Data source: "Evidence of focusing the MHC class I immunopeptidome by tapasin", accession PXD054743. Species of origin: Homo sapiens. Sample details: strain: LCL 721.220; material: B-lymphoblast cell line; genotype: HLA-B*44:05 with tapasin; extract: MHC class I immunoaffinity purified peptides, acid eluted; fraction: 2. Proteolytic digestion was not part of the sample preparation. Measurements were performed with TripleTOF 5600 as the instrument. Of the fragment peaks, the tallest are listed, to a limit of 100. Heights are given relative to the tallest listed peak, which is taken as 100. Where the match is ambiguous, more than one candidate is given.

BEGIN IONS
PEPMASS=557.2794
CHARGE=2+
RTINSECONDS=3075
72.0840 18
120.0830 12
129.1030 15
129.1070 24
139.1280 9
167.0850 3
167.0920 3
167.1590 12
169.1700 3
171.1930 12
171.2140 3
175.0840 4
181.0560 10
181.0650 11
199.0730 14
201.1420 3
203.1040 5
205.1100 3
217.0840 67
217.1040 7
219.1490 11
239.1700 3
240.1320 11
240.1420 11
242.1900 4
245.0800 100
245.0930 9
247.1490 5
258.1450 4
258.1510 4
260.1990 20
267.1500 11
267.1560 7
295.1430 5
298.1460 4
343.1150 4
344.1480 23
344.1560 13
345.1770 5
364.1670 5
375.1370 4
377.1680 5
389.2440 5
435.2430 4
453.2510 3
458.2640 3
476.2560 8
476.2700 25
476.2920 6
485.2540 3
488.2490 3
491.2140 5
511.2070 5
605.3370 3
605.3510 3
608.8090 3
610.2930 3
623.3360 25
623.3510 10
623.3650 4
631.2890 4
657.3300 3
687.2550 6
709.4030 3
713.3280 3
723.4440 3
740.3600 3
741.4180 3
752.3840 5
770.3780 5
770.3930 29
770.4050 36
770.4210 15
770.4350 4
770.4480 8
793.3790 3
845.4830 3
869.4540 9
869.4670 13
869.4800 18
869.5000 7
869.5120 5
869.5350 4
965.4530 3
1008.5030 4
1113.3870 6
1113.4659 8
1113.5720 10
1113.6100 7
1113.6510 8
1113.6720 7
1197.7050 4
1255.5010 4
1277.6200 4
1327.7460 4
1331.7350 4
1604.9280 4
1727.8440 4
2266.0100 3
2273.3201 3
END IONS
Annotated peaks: 260.20 -> y(2), 389.24 -> y(3), 476.27 -> y(4), 623.34 -> y(5), 770.41 -> y(6), 869.48 -> y(7), 435.24 -> y(7) 2+, 245.08 -> b(2), 344.15 -> b(3), 491.21 -> b(4), 458.26 -> y(4)-H2O, 605.34 -> y(5)-H2O, 752.38 -> y(6)-H2O, 217.08 -> a(2), 345.18 -> internal SEK, 120.08 -> Imm-F
Suggested sequence: DEVFFSEKI (99%)
Mods: none
Calculated mass: 1112.5390 Da
Intensity explained: 39%
Cleavages seen: 6 of 8
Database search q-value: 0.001
Source protein: Proteasome subunit alpha type-4 (PSMA4, P25789)
Organism: Homo sapiens
Residues whose order the peaks leave open: D1-E2, K8-I9